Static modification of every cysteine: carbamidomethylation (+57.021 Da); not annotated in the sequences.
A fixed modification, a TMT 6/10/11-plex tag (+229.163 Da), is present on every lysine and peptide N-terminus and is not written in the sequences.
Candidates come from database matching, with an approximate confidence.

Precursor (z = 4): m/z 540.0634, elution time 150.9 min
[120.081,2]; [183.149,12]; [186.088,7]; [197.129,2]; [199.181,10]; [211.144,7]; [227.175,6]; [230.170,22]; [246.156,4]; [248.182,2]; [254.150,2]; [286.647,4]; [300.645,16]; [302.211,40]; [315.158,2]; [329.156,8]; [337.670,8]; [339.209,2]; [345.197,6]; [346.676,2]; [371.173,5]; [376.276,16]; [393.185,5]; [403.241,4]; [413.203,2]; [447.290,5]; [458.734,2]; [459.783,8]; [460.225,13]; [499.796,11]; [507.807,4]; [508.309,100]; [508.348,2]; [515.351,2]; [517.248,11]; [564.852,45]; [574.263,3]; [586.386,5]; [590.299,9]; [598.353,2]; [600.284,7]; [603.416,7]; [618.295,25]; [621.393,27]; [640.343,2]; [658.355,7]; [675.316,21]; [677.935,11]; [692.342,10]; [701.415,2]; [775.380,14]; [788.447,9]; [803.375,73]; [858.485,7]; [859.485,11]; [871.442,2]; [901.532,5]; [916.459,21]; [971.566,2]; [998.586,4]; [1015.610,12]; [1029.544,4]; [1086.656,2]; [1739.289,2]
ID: DDGTGQLLLPLSDARK
Chance of being right: 99%
Modifications: only the fixed ones; Calculated mass: 2156.2207 Da; Precursor error: +1.8 ppm; Intensity explained: 83%; Bonds covered: 13 of 15; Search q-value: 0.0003; Source protein: Plectin (PLEC, Q15149); Location: 4004-4019; Measured neutral mass: 2156.224 Da
Peak annotations:
* 376.28 = y1
* 603.42 = y3
* 302.21 = y3(2+)
* 403.24 = y5(2+)
* 459.78 = y6(2+)
* 1015.61 = y7
* 508.31 = y7(2+)
* 339.21 = y7(3+)
* 564.85 = y8(2+)
* 621.39 = y9(2+)
* 677.94 = y10(2+)
* 345.20 = b1
* 460.23 = b2
* 517.25 = b3
* 618.30 = b4
* 675.32 = b5
* 803.38 = b6
* 916.46 = b7
* 1029.54 = b8
* 515.35 = y2-NH3
* 586.39 = y3-NH3
* 701.42 = y4-NH3
* 788.45 = y5-NH3
* 901.53 = y6-NH3
* 998.59 = y7-NH3
* 499.80 = y7-NH3(2+)
* 600.28 = b4-H2O
* 590.30 = a4
* 775.38 = a6
* 183.15 = internal-LP-CO
* 186.09 = internal-GQ
* 199.18 = internal-LL-CO
* 211.14 = internal-LP
* 227.18 = internal-LL
* 413.20 = internal-PLSD
* 640.34 = internal-PLSDAR
* 230.17 = whole tag

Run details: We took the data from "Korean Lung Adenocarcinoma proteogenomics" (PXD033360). The biological material was derived from Homo sapiens. Sample details: material: lung tissue; clinical group: never-smoker lung adenocarcinoma without EGFR or ALK alteration; extract: tryptic peptides, high-pH reversed-phase fraction, global proteome; fraction: 18. The proteins were cleaved with trypsin. Fragmentation: HCD; instrument: Q Exactive.